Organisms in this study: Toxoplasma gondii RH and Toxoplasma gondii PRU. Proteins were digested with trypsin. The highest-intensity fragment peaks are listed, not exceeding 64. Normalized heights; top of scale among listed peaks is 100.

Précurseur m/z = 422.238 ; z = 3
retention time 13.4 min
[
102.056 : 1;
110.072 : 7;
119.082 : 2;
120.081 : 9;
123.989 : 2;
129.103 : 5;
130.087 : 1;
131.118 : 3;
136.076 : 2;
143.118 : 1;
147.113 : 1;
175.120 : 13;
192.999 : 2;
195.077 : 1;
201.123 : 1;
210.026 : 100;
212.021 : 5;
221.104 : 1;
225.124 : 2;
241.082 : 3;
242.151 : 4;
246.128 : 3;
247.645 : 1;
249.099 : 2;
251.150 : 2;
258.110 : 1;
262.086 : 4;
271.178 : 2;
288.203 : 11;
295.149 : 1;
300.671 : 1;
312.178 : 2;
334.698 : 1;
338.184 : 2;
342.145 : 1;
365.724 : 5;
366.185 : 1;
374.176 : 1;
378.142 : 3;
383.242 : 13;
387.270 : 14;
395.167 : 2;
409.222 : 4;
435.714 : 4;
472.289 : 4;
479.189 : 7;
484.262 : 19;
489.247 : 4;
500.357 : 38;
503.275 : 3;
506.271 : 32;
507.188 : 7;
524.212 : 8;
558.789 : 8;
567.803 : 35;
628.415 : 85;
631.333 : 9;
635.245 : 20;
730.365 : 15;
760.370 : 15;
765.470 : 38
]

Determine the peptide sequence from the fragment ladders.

The precursor appears at m/z 422.238 with charge 3+; its neutral mass is 1263.692 Da.

y ladder, read from the C-terminal end, beginning with water plus a proton (19.018):
y1 175.120: +156.102 = R
y2 288.203: +113.083 = L/I
y3 387.270: +99.067 = V
y4 500.357: +113.087 = L/I
y5 628.415: +128.058 = Q
y6 765.470: +137.055 = H
From the last y ion up to MH+: 499.23 = a stretch of undetermined residues

That gives {499.23}HQLVLR; these steps do not settle the rest. Any L could be I.

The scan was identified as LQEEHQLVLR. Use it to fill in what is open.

LQEE weighs 499.228, for the gap of 499.23.
Total: 1263.694 Da calculated, 1263.692 Da from the precursor.

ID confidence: 99%
Annotation: 102.056 (imm E); 110.072 (imm H); 175.120 (y1); 225.124 (b2-17); 242.151 (b2); 258.110 (internal QE); 271.178 (y2-17); 288.203 (y2); 374.176 (b6-18^2); 383.242 (y6^2); 387.270 (y3); 395.167 (internal EHQ); 489.247 (b8^2); 500.357 (y4); 503.275 (y8-18^2); 524.212 (internal QEEH); 567.803 (y9-17^2); 628.415 (y5); 765.470 (y6)